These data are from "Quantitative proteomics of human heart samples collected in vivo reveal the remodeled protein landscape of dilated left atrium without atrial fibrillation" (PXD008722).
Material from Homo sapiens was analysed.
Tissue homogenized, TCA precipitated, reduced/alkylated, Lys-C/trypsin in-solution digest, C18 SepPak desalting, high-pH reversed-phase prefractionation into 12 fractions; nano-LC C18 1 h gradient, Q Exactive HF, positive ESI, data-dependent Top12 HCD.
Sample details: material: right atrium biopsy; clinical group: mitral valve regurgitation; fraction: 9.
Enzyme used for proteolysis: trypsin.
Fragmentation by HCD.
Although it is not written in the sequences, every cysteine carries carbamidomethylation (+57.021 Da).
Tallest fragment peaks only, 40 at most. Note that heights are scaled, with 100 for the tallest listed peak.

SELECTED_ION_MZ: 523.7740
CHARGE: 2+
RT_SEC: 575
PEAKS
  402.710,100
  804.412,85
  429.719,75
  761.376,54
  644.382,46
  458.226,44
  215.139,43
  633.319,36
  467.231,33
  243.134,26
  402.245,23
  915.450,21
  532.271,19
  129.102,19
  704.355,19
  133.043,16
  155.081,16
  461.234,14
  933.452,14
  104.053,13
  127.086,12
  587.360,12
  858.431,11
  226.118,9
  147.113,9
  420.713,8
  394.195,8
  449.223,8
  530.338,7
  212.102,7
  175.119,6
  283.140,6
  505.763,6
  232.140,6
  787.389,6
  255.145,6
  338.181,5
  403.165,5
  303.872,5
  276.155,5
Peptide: LECGGKGLGR, secure
Modifications: only the fixed ones; Monoisotopic mass: 1045.5339 Da; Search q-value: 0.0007; Protein match: Retinal dehydrogenase 2 (ALDH1A2, O94788); Position in protein: 385-394; Observed mass: 1045.533 Da; Stretches of unproven order: G7-L8
Marked peaks: {"imm(C(cam))": 133.04, "y1": 175.12, "a2": 215.14, "y2": 232.14, "b2": 243.13, "y8-NH3++": 394.20, "y4": 402.25, "y8++": 402.71, "b3": 403.17, "y9-H2O++": 458.23, "y9++": 467.23, "y5": 530.34, "y6": 587.36, "y7": 644.38, "y8-NH3": 787.39, "y8": 804.41, "y9-H2O": 915.45, "y9": 933.45}
Another precursor seems to contribute: MGPGATAGGAEK [z=2] - y1 147.11, y2 276.16, y5 461.23, y6 532.27, y7 633.32, y8 704.36, y9 761.38, y10 858.43